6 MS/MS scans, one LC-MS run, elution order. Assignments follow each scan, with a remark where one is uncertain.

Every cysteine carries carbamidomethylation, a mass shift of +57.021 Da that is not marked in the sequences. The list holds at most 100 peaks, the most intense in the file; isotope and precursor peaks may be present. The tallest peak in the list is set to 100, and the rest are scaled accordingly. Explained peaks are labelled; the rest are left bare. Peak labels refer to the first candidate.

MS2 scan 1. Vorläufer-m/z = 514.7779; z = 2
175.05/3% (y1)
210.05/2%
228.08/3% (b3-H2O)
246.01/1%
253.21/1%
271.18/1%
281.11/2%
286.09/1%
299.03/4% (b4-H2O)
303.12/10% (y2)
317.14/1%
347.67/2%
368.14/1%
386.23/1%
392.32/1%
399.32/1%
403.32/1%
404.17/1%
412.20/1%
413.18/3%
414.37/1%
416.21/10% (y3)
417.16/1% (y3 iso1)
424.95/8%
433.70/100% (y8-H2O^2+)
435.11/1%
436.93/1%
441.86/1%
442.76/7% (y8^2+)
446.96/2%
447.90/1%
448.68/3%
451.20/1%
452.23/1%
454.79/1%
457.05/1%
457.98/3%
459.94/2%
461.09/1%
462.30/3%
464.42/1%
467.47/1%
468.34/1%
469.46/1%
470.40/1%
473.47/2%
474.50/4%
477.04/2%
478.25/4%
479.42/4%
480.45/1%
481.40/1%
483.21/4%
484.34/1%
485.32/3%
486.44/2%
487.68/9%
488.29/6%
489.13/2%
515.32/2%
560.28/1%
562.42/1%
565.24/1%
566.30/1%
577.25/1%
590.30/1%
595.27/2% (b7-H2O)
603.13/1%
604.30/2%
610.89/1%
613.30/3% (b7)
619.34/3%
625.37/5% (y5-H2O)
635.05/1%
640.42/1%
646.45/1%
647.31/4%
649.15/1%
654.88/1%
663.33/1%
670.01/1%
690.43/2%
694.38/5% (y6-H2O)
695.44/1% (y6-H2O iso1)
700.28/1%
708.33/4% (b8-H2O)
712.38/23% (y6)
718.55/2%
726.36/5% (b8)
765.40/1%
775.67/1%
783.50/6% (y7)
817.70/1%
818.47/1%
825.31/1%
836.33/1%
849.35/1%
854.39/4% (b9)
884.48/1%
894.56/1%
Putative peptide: GSTAS[Dehydrated]QVLQR
Posterior probability: 80%
Other possibilities: something else [20%]

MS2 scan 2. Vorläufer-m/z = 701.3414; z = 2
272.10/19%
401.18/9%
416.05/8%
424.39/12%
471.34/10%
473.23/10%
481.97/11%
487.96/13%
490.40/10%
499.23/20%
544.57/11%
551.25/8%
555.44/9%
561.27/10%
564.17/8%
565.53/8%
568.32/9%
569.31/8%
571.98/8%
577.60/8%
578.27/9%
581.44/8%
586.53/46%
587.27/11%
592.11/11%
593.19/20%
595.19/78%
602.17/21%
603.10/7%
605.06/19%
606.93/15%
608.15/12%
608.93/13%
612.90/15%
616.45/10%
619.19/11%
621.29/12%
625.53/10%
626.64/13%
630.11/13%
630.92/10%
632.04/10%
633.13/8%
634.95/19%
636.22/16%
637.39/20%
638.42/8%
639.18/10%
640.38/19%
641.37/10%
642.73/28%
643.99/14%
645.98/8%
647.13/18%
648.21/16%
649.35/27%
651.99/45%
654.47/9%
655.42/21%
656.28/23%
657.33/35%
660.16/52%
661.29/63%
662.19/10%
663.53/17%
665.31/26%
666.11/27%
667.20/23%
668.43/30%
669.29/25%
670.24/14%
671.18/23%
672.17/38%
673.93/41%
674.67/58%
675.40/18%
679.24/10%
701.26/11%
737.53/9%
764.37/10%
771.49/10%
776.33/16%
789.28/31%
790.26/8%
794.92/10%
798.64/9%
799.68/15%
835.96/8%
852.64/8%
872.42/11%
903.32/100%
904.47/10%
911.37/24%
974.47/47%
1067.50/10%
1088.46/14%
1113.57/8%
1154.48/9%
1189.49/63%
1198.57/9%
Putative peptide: no reliable match

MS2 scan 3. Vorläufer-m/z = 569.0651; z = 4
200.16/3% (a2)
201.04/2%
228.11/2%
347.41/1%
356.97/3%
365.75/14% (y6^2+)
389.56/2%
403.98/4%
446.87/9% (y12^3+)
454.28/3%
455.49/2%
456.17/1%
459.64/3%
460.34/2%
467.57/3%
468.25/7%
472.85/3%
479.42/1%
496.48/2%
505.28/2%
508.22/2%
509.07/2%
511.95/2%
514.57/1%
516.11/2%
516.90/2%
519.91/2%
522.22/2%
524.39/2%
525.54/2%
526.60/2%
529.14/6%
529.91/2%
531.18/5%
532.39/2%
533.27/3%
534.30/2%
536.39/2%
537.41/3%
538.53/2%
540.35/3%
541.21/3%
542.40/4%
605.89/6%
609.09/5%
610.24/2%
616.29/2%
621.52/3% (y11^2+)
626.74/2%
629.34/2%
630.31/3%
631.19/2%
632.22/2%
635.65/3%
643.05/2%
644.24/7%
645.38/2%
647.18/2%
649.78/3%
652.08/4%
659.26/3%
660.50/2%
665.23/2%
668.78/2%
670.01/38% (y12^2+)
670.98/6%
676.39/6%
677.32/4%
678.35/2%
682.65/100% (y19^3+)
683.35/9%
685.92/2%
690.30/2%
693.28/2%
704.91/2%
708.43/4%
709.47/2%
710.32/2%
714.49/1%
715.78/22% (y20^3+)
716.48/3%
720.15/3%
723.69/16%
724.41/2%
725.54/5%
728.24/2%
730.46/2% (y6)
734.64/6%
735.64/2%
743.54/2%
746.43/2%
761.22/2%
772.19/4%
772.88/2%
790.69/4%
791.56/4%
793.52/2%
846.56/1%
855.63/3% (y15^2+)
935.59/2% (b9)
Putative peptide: KVAAGHELQ[Deamidated]PLAIVDQRPSSR
Posterior probability: 95%
Other possibilities: n/a
Calculated mass: 2272.2288 Da; Error: +1.1 ppm; Share of listed intensity explained: 43%; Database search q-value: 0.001; Order not fixed by the main ion series: A3-H6, E7-Q9, L11-D15, Q16-R21

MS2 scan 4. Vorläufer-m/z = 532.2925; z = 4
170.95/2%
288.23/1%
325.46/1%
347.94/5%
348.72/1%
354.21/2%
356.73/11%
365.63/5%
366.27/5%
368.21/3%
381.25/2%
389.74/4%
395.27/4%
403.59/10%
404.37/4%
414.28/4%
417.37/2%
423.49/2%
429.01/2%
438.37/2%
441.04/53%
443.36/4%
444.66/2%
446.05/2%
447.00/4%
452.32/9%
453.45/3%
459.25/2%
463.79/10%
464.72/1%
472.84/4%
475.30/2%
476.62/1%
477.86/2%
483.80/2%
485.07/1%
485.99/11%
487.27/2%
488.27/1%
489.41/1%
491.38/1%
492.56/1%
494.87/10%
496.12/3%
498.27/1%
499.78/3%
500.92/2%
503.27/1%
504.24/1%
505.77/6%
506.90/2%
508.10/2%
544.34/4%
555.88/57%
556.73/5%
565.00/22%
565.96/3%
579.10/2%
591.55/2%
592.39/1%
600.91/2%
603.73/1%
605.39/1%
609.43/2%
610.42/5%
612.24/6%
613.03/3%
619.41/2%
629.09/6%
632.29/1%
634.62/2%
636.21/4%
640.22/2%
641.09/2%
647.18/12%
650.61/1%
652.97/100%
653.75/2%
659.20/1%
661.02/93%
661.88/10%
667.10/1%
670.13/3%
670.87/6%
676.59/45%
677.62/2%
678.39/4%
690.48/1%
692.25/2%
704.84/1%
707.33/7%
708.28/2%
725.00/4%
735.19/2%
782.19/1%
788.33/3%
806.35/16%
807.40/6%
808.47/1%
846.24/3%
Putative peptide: no confident match

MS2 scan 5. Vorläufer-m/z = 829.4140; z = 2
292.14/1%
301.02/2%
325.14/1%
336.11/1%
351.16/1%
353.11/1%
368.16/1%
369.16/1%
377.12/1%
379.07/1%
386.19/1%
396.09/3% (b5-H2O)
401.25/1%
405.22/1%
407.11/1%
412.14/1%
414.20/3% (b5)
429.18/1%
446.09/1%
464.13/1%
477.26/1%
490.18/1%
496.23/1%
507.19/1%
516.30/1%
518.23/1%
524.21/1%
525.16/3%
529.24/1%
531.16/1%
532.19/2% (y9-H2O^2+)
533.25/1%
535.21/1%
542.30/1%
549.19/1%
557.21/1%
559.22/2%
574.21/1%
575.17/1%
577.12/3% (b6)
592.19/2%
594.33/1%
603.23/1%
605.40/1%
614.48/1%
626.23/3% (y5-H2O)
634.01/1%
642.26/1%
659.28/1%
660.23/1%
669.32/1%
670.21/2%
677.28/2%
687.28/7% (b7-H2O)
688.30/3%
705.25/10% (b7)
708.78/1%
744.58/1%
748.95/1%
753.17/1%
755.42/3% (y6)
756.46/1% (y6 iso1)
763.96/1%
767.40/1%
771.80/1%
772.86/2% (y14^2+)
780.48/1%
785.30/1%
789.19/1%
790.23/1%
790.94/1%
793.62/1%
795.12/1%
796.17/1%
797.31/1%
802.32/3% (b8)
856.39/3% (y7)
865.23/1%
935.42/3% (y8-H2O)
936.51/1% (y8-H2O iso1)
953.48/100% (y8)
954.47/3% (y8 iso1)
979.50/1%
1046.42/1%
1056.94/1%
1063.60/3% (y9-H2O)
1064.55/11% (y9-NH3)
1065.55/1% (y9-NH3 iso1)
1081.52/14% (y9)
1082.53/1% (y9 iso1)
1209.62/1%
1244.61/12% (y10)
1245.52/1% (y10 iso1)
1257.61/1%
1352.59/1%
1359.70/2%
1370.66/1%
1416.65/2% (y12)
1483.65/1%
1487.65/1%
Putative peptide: IGAGDYQPTE[Dehydrated]QDILR
Posterior probability: 50%
Other possibilities: IGAGDYQPTEQD[Dehydrated]ILR [15%]; IGAGDYQPT[Dehydrated]EQDILR [15%]; something else [20%]

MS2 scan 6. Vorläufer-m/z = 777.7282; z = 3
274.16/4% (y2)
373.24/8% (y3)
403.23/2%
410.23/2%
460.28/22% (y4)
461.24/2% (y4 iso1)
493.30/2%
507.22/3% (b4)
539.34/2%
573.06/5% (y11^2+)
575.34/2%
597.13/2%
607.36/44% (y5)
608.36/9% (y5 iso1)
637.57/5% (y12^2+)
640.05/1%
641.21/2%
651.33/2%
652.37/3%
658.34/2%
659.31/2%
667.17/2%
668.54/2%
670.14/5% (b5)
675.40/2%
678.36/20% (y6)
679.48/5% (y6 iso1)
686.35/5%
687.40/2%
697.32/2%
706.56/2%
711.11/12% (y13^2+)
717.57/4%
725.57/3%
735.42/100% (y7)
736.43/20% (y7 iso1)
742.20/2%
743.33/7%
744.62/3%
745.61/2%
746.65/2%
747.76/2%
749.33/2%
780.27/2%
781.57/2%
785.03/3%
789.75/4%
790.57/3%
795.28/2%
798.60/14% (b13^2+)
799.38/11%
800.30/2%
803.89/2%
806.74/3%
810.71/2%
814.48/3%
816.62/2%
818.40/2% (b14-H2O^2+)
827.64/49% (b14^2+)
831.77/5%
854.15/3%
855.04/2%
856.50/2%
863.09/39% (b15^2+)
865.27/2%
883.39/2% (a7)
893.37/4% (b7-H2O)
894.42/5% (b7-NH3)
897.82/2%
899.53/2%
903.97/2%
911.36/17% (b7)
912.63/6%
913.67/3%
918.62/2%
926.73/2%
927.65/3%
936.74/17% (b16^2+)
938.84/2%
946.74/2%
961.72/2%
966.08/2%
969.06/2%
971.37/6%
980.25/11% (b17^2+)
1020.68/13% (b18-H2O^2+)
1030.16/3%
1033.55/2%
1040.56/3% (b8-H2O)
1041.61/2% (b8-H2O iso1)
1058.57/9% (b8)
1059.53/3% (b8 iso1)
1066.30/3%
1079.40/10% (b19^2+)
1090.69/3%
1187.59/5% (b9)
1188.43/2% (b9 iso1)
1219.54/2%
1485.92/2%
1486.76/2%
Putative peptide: FTEEYQLFEE[Dehydrated]LGKGAFSVVR
Posterior probability: 40%
Other possibilities: something else [60%]

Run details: Species listed for the study: Mus musculus and Rattus norvegicus. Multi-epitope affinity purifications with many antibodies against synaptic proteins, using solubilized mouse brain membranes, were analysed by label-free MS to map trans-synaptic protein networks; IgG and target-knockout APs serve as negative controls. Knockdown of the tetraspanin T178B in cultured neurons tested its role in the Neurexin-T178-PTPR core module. Brain or neuron membrane fractions solubilized in CL-91, affinity-purified, run briefly on SDS-PAGE, lanes cut in two sections, in-gel trypsin digest; nanoLC C18, acetic acid/acetonitrile gradient, Orbitrap Elite (CID top10) or Q Exactive HF-X (HCD top25), positive mode. Sample conditions: material: brain membrane fraction; treatment: affinity purification with anti-TAFA1; method: Orbitrap Elite, CID top10. Enzyme: trypsin. Fragmented using CID. Low-resolution MS/MS; allow 0.5 m/z on fragment masses.